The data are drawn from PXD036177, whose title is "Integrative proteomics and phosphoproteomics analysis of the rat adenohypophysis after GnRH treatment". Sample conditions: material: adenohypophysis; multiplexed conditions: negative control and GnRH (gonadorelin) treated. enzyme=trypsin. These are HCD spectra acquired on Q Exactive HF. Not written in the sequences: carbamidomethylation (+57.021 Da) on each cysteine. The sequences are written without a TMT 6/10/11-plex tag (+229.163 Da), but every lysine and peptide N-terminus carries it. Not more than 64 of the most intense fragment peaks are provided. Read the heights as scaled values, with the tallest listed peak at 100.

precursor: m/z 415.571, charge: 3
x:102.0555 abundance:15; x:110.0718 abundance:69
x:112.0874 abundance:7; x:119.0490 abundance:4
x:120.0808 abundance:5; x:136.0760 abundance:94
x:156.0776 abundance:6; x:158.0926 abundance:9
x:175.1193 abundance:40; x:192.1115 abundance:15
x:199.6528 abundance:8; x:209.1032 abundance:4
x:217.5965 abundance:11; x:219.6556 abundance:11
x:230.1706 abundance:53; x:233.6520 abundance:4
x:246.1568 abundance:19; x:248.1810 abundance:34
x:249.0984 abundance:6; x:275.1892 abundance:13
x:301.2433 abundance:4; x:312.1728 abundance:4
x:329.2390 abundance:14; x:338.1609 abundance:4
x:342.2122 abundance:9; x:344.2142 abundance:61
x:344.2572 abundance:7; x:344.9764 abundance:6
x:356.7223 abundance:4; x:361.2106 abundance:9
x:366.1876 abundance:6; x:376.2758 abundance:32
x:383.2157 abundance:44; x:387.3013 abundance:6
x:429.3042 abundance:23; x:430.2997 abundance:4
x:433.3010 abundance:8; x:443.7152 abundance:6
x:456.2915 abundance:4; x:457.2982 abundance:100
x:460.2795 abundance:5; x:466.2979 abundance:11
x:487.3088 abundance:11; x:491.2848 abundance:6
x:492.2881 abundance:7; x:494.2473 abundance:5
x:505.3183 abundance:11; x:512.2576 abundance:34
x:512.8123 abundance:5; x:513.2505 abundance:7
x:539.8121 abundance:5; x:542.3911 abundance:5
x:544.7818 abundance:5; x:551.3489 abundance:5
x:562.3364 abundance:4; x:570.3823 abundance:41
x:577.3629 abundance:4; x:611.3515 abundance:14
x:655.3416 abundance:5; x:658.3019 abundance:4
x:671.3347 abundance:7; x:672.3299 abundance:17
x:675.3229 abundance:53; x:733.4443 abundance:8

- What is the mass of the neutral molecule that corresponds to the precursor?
  By the relation M = (m/z − 1.00728) × 3, M is 1243.691 Da.

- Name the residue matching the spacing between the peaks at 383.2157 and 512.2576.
  The spacing comes out at 129.0419. That corresponds to glutamate (E), residue mass 129.0426.

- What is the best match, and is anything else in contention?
    NLLYEHAR (prob. 99%)

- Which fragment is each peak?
  imm E at 102.0555, imm H at 110.0718, imm R-NH3 at 112.0874, imm Y at 136.0760, y1-NH3 at 158.0926, y1 at 175.1193, y3 2+ at 192.1115, int HA at 209.1032, intact tag at 230.1706, y2 at 246.1568, y5 2+ at 338.1609, b1 at 344.2142, y3-NH3 at 366.1876, y3 at 383.2157, a2 at 429.3042, b2 at 457.2982, y4-H2O at 494.2473, y4 at 512.2576, a3 at 542.3911, b3 at 570.3823, y5-NH3 at 658.3019, y5 at 675.3229, b4 at 733.4443